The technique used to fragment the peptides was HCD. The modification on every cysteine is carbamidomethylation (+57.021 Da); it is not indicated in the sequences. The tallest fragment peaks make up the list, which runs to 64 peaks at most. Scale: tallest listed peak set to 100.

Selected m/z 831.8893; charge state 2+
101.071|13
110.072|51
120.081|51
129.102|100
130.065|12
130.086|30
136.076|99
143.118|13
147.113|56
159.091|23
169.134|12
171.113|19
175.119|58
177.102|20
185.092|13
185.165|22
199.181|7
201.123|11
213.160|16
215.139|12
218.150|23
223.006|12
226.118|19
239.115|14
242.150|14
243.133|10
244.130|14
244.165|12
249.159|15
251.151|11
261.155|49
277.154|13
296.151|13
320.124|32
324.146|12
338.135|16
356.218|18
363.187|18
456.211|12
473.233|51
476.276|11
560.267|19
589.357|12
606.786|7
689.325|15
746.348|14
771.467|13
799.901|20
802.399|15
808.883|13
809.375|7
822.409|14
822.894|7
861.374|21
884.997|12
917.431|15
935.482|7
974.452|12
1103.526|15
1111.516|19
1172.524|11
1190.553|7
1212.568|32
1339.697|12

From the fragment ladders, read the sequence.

For the precursor at m/z 831.8893 in charge state 2+, the neutral mass is 1661.764 Da.

y series (read from the C-terminus; start 19.018, water plus a proton):
y1 147.113: +128.095 = K
y2 261.155: +114.042 = N
y4 473.233: +212.078 = a mass that would fit D + P
y5 560.267: +87.034 = S
y6 746.348: +186.081 = W
y7 861.374: +115.026 = D
y8 974.452: +113.078 = L/I
y9 1111.516: +137.064 = H
y10 1212.568: +101.052 = T
Intact peptide (MH+) less the final y ion: 450.20 = an open gap

Reading the b ions from the N-terminus, with a proton (1.007) as the start:
b? 338.135: +337.128 = an open gap
b? 689.325: +351.190 = an open gap
b? 802.399: +113.074 = L/I
b? 917.431: +115.032 = D
b? 1103.526: +186.095 = W
b? 1190.553: +87.027 = S

The complement of y 1212.568 lies 113.08 from b 338.135: L/I

Partial sequence: [gap 337.128]LTHLDWS[gap 212.078]NK. Each L may be isoleucine.

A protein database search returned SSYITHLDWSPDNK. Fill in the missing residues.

337.128 Da is SSY, whose residues add up to 337.127.
212.078 Da is PD, whose residues add up to 212.080.
The whole peptide comes to 1661.769 Da, against 1661.764 measured.

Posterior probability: 99%
Fragment matches:
mz,ion
110.07,imm(H)
129.10,y1-H2O+
130.09,y1-NH3+
136.08,imm(Y)
147.11,y1+
159.09,imm(W)
185.09,SP internal
215.14,IT internal
239.12,TH internal
244.13,y2-NH3+
249.16,YI-CO internal
251.15,HL internal
261.16,y2+
277.15,YI internal
320.12,b3-H2O+
338.14,b3+
456.21,y4-NH3+
473.23,y4+
560.27,y5+
606.79,y10++
689.33,b6+
746.35,y6+
802.40,b7+
822.89,precursor-H2O++
861.37,y7+
917.43,b8+
974.45,y8+
1103.53,b9+
1111.52,y9+
1172.52,b10-H2O+
1190.55,b10+
1212.57,y10+